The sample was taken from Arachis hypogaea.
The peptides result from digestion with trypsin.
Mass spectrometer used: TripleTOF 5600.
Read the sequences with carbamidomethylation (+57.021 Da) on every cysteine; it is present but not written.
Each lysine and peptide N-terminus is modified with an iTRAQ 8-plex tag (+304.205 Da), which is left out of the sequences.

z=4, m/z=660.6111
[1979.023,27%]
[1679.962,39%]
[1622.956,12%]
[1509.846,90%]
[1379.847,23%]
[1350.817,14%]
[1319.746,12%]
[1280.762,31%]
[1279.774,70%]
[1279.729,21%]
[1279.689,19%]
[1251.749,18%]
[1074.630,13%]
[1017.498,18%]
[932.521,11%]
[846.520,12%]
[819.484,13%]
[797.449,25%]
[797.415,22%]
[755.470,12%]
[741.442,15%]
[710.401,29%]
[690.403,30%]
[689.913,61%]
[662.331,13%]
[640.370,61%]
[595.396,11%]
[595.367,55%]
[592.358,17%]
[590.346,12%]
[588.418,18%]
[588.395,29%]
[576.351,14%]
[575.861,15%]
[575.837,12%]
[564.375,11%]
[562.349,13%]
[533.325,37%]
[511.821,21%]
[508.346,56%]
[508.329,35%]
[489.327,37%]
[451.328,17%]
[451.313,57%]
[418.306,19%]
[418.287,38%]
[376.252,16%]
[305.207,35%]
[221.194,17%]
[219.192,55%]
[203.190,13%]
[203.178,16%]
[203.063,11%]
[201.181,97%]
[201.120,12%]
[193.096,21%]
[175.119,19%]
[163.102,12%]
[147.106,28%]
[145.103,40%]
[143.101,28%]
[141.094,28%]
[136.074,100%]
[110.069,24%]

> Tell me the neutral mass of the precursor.
2638.415 Da, where the mass equals 4 times (m/z − 1.00728).

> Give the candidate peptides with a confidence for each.
* IDGKQEVMIGYSDSGK | confident

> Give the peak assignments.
[(136.07, "immonium Y"), (451.31, "y1"), (508.35, "y2"), (511.82, "b4++"), (533.33, "b2"), (562.35, "a3"), (575.86, "b5++"), (590.35, "b3"), (595.37, "y3"), (640.37, "b6++"), (689.91, "b7++"), (690.40, "internal KQE"), (710.40, "y4"), (797.42, "y5"), (1017.50, "y7"), (1251.75, "a6"), (1279.73, "b6"), (1509.85, "b8"), (1622.96, "b9"), (1679.96, "b10")]

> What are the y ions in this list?
y1, y2, y3, y4, y5 and y7.